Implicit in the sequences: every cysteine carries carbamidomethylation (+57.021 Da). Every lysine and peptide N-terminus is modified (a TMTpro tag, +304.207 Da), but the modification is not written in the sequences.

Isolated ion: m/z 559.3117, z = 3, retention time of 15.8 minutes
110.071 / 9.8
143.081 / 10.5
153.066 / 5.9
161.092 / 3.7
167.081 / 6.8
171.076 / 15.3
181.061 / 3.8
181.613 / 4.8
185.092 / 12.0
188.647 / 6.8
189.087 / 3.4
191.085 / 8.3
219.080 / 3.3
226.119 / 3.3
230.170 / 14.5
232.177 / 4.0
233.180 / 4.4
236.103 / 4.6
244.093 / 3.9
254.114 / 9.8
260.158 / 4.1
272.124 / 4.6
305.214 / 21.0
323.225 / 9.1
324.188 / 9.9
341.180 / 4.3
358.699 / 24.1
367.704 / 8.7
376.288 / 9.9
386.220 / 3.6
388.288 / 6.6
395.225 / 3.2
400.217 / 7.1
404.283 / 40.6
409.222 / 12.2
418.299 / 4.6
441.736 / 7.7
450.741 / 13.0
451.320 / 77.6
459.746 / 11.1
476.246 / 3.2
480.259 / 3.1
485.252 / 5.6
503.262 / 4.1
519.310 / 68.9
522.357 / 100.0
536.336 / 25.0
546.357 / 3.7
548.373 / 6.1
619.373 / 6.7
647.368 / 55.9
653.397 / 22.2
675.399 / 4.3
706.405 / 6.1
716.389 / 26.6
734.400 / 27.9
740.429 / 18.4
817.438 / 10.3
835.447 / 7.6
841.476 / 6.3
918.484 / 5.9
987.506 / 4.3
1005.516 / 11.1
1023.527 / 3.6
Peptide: VDQSTTSMAK
Match confidence: 99%
Runners-up: none in contention
Modifications: only the fixed ones
Share of listed intensity explained: 66%
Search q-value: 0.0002
Source protein: Inhibitor of nuclear factor kappa-B kinase-interacting protein (IKBIP, Q70UQ0)
Neutral mass: 1674.913 Da
Residues whose order the peaks leave open: none
Peak identities:
* 451.320 = y1 +K
* 522.357 = y2 +A
* 653.397 = y3 +M
* 740.429 = y4 +S
* 841.476 = y5 +T
* 404.283 = b1 +V
* 519.310 = b2 +D
* 647.368 = b3 +Q
* 734.400 = b4 +S
* 835.447 = b5 +T
* 1023.527 = b7 +TS
* 716.389 = b4-H2O
* 817.438 = b5-H2O
* 918.484 = b6-H2O
* 1005.516 = b7-H2O
* 376.288 = a1
* 619.373 = a3
* 706.405 = a4
* 161.092 = ST-CO internal
* 171.076 = ST-H2O internal
* 189.087 = ST internal
* 191.085 = SM-CO internal
* 219.080 = SM internal
* 244.093 = DQ internal
* 305.214 = intact tag

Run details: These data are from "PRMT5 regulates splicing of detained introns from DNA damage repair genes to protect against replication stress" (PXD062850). The sample material stems from Homo sapiens. Recorded for this sample: material: Merkel cell carcinoma cells. Cleaved with trypsin. The peptide ions were fragmented by HCD; the mass spectrometer was Orbitrap Eclipse.